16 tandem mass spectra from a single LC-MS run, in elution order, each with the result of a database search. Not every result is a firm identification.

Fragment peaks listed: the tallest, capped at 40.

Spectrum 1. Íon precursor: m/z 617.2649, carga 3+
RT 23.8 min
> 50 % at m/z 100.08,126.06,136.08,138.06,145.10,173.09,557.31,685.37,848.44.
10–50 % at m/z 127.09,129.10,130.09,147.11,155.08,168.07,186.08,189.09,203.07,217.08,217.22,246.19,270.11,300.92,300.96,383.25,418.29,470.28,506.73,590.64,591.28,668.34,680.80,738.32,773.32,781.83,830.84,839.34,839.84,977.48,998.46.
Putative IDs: {"ATDSDGN(-17.03)DNEYQSSHVK": "long shot", "ATDSDGNDN(-17.03)EYQSSHVK": "long shot"}
The site of the modification is ambiguous.
Labelled peaks (first sequence):
| m/z | ion |
|---|---|
| 129.10 | y1-H2O |
| 130.09 | y1-NH3 |
| 136.08 | immonium Y |
| 145.10 | a2 |
| 147.11 | y1 |
| 155.08 | b2-H2O |
| 173.09 | b2 |
| 189.09 | internal TD-CO |
| 203.07 | internal DS |
| 217.08 | internal TD |
| 246.19 | y2 |
| 270.11 | b3-H2O |
| 383.25 | y3 |
| 470.28 | y4 |
| 557.31 | y5 |
| 668.34 | y6-NH3 |
| 680.80 | y12(2+) |
| 685.37 | y6 |
| 738.32 | y13(2+) |
| 773.32 | y14-NH3(2+) |
| 781.83 | y14(2+) |
| 839.34 | y15(2+) |
| 839.84 | y15(2+)+i |
| 848.44 | y7 |
| 977.48 | y8 |

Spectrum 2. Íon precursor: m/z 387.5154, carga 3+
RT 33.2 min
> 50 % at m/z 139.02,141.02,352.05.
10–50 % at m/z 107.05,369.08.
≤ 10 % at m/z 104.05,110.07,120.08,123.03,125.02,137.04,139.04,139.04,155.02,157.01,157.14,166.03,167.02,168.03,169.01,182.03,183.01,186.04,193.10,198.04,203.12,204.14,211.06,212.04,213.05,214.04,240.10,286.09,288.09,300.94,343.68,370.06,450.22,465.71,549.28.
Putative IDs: {"MVDEHVGW(+31.99)R": "toss-up"}
Labelled peaks:
| m/z | ion |
|---|---|
| 104.05 | immonium M |
| 110.07 | immonium H |
| 203.12 | a2 |
| 343.68 | y5(2+) |
| 450.22 | y3 |
| 465.71 | y7(2+) |
| 549.28 | y4 |

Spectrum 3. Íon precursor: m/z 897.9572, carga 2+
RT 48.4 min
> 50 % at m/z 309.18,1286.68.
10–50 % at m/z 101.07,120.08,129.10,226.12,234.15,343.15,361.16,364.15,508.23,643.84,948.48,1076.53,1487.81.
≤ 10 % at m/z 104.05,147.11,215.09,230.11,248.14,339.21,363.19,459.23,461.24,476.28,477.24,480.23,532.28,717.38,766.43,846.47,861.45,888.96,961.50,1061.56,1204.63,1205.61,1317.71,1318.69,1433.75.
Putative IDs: {"MTQFPQLSTEVAANEK at M+1": "near certain"}
Protein match: Peptidyl-prolyl cis-trans isomerase (RAK27_00035, A0AAW9JKY5) | Species: Carnobacterium maltaromaticum | Residues the ladder does not order: M1-Q3, P5-Q6, T9-V11, A13-E15
Labelled peaks:
| m/z | ion |
|---|---|
| 101.07 | immonium Q |
| 104.05 | immonium M |
| 120.08 | immonium F |
| 129.10 | y1-H2O |
| 147.11 | y1 |
| 215.09 | b2-H2O |
| 226.12 | internal PQ |
| 339.21 | internal PQL |
| 343.15 | b3-H2O |
| 361.16 | b3 |
| 461.24 | y4 |
| 480.23 | a4 |
| 508.23 | b4 |
| 532.28 | y5 |
| 643.84 | y12(2+) |
| 717.38 | y13(2+) |
| 861.45 | y8 |
| 948.48 | y9 |
| 1061.56 | y10 |
| 1286.68 | y12 |
| 1433.75 | y13 |

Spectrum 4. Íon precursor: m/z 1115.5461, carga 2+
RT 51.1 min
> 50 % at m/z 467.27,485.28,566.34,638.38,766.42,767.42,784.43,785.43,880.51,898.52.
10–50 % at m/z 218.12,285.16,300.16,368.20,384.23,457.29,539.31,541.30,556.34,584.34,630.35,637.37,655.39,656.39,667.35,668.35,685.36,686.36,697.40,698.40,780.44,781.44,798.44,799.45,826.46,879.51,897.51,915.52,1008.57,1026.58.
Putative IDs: unassigned

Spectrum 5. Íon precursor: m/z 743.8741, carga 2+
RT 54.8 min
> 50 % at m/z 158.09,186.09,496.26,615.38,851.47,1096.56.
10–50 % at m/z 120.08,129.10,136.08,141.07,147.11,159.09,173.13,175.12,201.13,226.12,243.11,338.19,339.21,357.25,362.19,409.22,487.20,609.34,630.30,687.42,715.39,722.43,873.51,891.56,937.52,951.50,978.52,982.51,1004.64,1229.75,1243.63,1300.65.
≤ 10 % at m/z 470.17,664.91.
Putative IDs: {"NAGFNMELISAYR at M+1": "near certain"}
Protein match: M15 family metallopeptidase (RAK27_00980, A0AAW9JXZ7) | Species: Carnobacterium maltaromaticum | Residues the ladder does not order: N1-A2
Labelled peaks:
| m/z | ion |
|---|---|
| 120.08 | immonium F |
| 136.08 | immonium Y |
| 158.09 | a2 |
| 173.13 | internal IS-CO |
| 175.12 | y1 |
| 186.09 | b2 |
| 201.13 | internal IS |
| 243.11 | b3 |
| 338.19 | y2 |
| 409.22 | y3 |
| 487.20 | b5-NH3 |
| 496.26 | y4 |
| 609.34 | y5 |
| 722.43 | y6 |
| 851.47 | y7 |
| 982.51 | y8 |
| 1096.56 | y9 |
| 1243.63 | y10 |
| 1300.65 | y11 |

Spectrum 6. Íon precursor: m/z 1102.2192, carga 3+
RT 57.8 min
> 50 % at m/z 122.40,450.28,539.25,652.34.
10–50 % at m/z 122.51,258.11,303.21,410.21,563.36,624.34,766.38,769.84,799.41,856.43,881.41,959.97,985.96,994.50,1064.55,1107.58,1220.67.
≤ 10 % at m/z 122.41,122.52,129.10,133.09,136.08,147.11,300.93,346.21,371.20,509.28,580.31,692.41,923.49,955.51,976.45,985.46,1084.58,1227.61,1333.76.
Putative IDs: {"ELLEHGNTGIGTM(+15.99)DALDGELIIIDGEAYQAK at M+2": "very likely"}
Protein match: Alpha-acetolactate decarboxylase (budA, A0AAW9K7G4) | Species: Carnobacterium maltaromaticum | Residues the ladder does not order: E1-I10, G11-E19, G25-E26, Q29-A30
Labelled peaks:
| m/z | ion |
|---|---|
| 129.10 | y1-H2O |
| 136.08 | immonium Y |
| 147.11 | y1 |
| 258.11 | internal GEA |
| 346.21 | y3 |
| 509.28 | y4 |
| 580.31 | y5 |
| 766.38 | y7 |
| 881.41 | y8 |
| 976.45 | b19-H2O(2+) |
| 985.46 | b19(2+) |
| 985.96 | b19(2+)+i |
| 994.50 | y9 |
| 1064.55 | b10 |
| 1107.58 | y10 |
| 1220.67 | y11 |
| 1333.76 | y12 |

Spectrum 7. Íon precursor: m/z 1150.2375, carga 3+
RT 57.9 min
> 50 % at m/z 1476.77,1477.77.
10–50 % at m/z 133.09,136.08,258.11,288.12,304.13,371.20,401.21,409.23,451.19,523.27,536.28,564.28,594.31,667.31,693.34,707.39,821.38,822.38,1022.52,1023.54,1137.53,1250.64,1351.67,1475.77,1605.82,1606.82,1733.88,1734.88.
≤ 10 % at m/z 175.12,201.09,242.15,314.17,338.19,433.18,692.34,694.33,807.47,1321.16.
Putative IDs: {"GYTEAHPLLTEVGINC(+57.02)PMITLN(+0.98)GAQVYDGQGK at M+1": "toss-up"}
Labelled peaks:
| m/z | ion |
|---|---|
| 136.08 | immonium Y |
| 304.13 | b3-H2O |
| 433.18 | b4-H2O |
| 451.19 | b4 |
| 667.31 | y6 |
| 1137.53 | y11 |
| 1351.67 | y13 |

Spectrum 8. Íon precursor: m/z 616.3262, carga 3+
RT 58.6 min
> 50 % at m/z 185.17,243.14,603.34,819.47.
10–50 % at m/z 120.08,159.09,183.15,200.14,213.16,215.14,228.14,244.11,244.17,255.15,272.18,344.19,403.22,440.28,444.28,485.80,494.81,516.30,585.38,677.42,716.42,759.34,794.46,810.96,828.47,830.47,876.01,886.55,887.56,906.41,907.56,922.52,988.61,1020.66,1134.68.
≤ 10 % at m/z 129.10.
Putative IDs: {"KGTGQGN(+0.98)DFLGWIDLPK": "likely", "KGTGQ(+0.98)GNDFLGWIDLPK": "long shot"}
The site of the modification is ambiguous.
Protein match: Glucose-6-phosphate isomerase (pgi, A0AAW9K0W1) | Species: Carnobacterium maltaromaticum
Labelled peaks (first sequence):
| m/z | ion |
|---|---|
| 120.08 | immonium F |
| 129.10 | y1-H2O |
| 159.09 | immonium W |
| 244.17 | y2 |
| 759.34 | b8 |
| 828.47 | y7 |
| 906.41 | b9 |

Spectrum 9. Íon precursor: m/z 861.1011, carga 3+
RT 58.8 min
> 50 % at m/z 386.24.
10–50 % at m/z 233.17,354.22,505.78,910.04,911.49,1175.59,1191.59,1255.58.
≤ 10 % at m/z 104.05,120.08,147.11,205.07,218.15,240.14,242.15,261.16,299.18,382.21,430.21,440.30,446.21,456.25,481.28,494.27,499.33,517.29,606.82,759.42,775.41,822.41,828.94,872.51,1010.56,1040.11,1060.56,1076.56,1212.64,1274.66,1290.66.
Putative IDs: {"RLGIPMENVMAIGDNFNDVSM(+15.99)LK at M+1": "very likely"}
Protein match: Cof-type HAD-IIB family hydrolase (RAK27_02875, A0AAW9JQ36) | Species: Carnobacterium maltaromaticum | Residues the ladder does not order: R1-I4, P5-N8, M10-A11, G13-F16, N17-V19, S20-L22
Labelled peaks:
| m/z | ion |
|---|---|
| 104.05 | immonium M |
| 120.08 | immonium F |
| 147.11 | y1 |
| 242.15 | internal AIG |
| 440.30 | b4 |
| 456.25 | b8(2+) |
| 494.27 | y4 |
| 505.78 | b9(2+) |
| 606.82 | b11(2+) |
| 822.41 | y7 |
| 911.49 | b8 |
| 1010.56 | b9 |
| 1191.59 | y11-CH4SO |
| 1212.64 | b11 |
| 1255.58 | y11 |

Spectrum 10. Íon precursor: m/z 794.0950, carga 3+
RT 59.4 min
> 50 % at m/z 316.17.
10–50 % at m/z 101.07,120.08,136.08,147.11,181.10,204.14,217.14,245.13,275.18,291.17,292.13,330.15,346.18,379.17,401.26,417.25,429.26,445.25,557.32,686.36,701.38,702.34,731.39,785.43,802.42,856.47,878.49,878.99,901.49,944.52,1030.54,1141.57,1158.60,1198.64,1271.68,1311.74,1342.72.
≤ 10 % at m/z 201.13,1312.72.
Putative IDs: {"ISYQMPTFVLNGNLVHFAAQK at M+2": "very likely"}
Protein match: DUF1801 domain-containing protein (RAK27_07745, A0AAW9JQ19) | Species: Carnobacterium maltaromaticum | Residues the ladder does not order: I1-S2, Y3-M5, P6-V9, N11-V15, H16-F17
Labelled peaks:
| m/z | ion |
|---|---|
| 101.07 | immonium Q |
| 120.08 | immonium F |
| 136.08 | immonium Y |
| 147.11 | y1 |
| 201.13 | b2 |
| 275.18 | y2 |
| 330.15 | internal MPT |
| 379.17 | internal SYQ |
| 417.25 | y4 |
| 445.25 | internal PTFV |
| 701.38 | y6 |
| 702.34 | b6-H2O |
| 878.49 | y16(2+) |
| 878.99 | y16(2+)+i |
| 1198.64 | y11 |
| 1311.74 | y12 |

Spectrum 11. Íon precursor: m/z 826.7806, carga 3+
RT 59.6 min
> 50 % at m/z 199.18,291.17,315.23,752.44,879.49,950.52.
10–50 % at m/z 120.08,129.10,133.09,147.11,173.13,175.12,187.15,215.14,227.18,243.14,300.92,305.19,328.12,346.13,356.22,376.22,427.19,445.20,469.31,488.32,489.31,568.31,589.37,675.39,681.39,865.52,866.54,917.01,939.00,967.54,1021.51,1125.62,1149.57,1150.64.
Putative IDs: {"ESEVVTPTKNELSIAGFWLATGK at M+1": "near certain"}
Protein match: Lipoprotein (RAK27_14845, A0AAW9JWE3) | Species: Carnobacterium maltaromaticum | Residues the ladder does not order: E1-E3, P7-L12, S13-I14, G16-F17, T21-G22
Labelled peaks:
| m/z | ion |
|---|---|
| 120.08 | immonium F |
| 129.10 | y1-H2O |
| 147.11 | y1 |
| 305.19 | y3 |
| 328.12 | b3-H2O |
| 346.13 | b3 |
| 376.22 | y4 |
| 427.19 | b4-H2O |
| 445.20 | b4 |
| 489.31 | y5 |
| 675.39 | y6 |
| 879.49 | y8 |
| 917.01 | y17(2+) |
| 950.52 | y9 |
| 967.54 | y18(2+) |
| 1150.64 | y11 |

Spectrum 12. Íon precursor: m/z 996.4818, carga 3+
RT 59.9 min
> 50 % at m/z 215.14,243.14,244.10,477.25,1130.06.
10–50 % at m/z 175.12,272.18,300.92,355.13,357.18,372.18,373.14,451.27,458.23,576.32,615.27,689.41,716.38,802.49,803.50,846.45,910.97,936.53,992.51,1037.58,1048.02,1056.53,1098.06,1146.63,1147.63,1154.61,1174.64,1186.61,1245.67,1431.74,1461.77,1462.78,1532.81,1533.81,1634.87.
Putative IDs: {"IEEDQLM(+15.99)QYEFIADAHTGSILDLYR at M+1": "likely", "IEEDQ(+0.98)LM(+15.99)QYEFIADAHTGSILDLYR": "long shot"}
A deamidated peptide is hard to tell from a heavier isotope of the unmodified one.
Protein match: PepSY domain-containing protein (RAK27_15650, A0AAW9JTB5) | Species: Carnobacterium maltaromaticum
Labelled peaks (first sequence):
| m/z | ion |
|---|---|
| 175.12 | y1 |
| 215.14 | a2 |
| 243.14 | b2 |
| 244.10 | internal DQ |
| 355.13 | internal EDQ-H2O |
| 357.18 | internal DQL |
| 372.18 | b3 |
| 373.14 | internal EDQ |
| 451.27 | y3 |
| 615.27 | b5 |
| 716.38 | y13(2+) |
| 846.45 | y15(2+) |
| 910.97 | y16(2+) |
| 936.53 | y8 |
| 992.51 | y17(2+) |
| 1037.58 | y9 |
| 1048.02 | y18-NH3(2+) |
| 1056.53 | y18(2+) |
| 1098.06 | y19-CH4SO(2+) |
| 1130.06 | y19(2+) |
| 1174.64 | y10 |
| 1186.61 | y20(2+) |
| 1245.67 | y11 |
| 1431.74 | y13 |

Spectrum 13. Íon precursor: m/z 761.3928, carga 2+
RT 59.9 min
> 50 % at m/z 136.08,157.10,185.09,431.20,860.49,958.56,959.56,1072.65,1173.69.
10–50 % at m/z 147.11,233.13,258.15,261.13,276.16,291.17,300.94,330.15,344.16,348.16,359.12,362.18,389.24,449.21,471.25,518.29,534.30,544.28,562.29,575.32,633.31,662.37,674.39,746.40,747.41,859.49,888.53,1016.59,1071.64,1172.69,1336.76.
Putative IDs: {"N(+0.98)DQFQTLVAEVTR": "likely", "NDQ(+0.98)FQTLVAEVTR": "long shot"}
The site of the modification is ambiguous.
Labelled peaks (first sequence):
| m/z | ion |
|---|---|
| 359.12 | b3 |
| 575.32 | y5 |
| 674.39 | y6 |
| 888.53 | y8 |
| 1016.59 | y9 |

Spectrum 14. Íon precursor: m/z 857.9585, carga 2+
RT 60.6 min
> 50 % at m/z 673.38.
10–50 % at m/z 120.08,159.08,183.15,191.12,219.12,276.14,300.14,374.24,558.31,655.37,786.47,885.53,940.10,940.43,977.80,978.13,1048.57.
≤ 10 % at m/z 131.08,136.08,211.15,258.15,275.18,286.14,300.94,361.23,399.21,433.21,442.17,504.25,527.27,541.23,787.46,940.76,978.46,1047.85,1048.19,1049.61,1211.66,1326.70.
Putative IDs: {"AFGLDYYVIPW(+15.99)VQK": "likely"}
Labelled peaks:
| m/z | ion |
|---|---|
| 120.08 | immonium F |
| 136.08 | immonium Y |
| 183.15 | internal IP-CO |
| 191.12 | a2 |
| 211.15 | internal IP |
| 219.12 | b2 |
| 258.15 | y2-NH3 |
| 275.18 | y2 |
| 276.14 | b3 |
| 286.14 | internal GLD |
| 300.14 | internal PW(+15.99) |
| 374.24 | y3 |
| 399.21 | internal PW(+15.99)V |
| 433.21 | internal FGLD |
| 442.17 | internal DYY |
| 504.25 | b5 |
| 527.27 | internal PW(+15.99)VQ |
| 558.31 | y4-H2O |
| 673.38 | y5 |
| 786.47 | y6 |
| 885.53 | y7 |
| 1211.66 | y9 |
| 1326.70 | y10 |

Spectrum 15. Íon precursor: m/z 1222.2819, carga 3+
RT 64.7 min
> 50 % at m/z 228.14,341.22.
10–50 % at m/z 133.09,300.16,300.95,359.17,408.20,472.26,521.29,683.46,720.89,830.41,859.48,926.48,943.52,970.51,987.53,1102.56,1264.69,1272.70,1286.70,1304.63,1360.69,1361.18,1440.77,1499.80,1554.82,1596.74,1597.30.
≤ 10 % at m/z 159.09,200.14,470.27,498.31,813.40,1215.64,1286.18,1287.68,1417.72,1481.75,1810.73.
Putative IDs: {"INLMTEQIIDYTAEVTSWN(+0.98)PQLDQPTYTHLK at M+1": "very likely"}
Protein match: M3 family oligoendopeptidase (RAK27_06750, A0AAW9JS55) | Species: Carnobacterium maltaromaticum | Residues the ladder does not order: I1-N2, T5-E6, D10-N19, P20-Q21, P25-Y27, T28-K31
Labelled peaks:
| m/z | ion |
|---|---|
| 159.09 | immonium W |
| 200.14 | a2 |
| 228.14 | b2 |
| 300.16 | internal AEV |
| 341.22 | b3 |
| 470.27 | internal QIID |
| 472.26 | b4 |
| 498.31 | y4 |
| 720.89 | y12(2+) |
| 813.40 | b7-NH3 |
| 830.41 | b7 |
| 859.48 | y7 |
| 926.48 | b8-NH3 |
| 943.52 | b8 |
| 970.51 | y8-NH3 |
| 987.53 | y8 |
| 1102.56 | y9 |
| 1215.64 | y10 |
| 1304.63 | y22(2+) |
| 1361.18 | y23(2+) |
| 1417.72 | y24(2+) |
| 1440.77 | y12 |
| 1481.75 | y25(2+) |

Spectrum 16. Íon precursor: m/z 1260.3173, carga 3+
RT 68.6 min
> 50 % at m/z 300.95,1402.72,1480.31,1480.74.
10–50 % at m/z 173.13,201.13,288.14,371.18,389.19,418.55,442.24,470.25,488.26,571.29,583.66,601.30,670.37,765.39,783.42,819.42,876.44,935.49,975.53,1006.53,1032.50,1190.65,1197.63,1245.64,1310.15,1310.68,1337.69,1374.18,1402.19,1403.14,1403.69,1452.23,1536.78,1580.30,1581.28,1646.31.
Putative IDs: {"SIMGVMSLGVGQGADVVITAEGADEAEAIAGIEETMKK at M+1": "likely", "SIMGVMSLGVGQ(+0.98)GADVVITAEGADEAEAIAGIEETMKK": "long shot"}
A deamidated peptide is hard to tell from a heavier isotope of the unmodified one.
Protein match: Phosphocarrier protein HPr (RAK27_07445, A0AAW9JPW0) | Species: Carnobacterium maltaromaticum
Labelled peaks (first sequence):
| m/z | ion |
|---|---|
| 173.13 | a2 |
| 201.13 | b2 |
| 288.14 | internal MGV |
| 371.18 | b4-H2O |
| 389.19 | b4 |
| 470.25 | b5-H2O |
| 488.26 | b5 |
| 601.30 | b6-H2O |
| 765.39 | y6 |
| 819.42 | b8 |
| 876.44 | b9 |
| 935.49 | y8 |
| 1006.53 | y9 |
| 1032.50 | y20(2+) |
| 1190.65 | y11 |
| 1245.64 | y24(2+) |
| 1402.19 | y28(2+) |
| 1403.69 | b15 |
| 1536.78 | y31(2+) |
| 1580.30 | y32(2+) |

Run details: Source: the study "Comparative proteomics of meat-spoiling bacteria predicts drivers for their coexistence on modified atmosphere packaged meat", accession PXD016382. The sample: material: bacterial cells; medium: meat simulation medium; time: exponential growth phase. Cleaved with trypsin. Note that the data were acquired on Q Exactive HF-X with HCD fragmentation.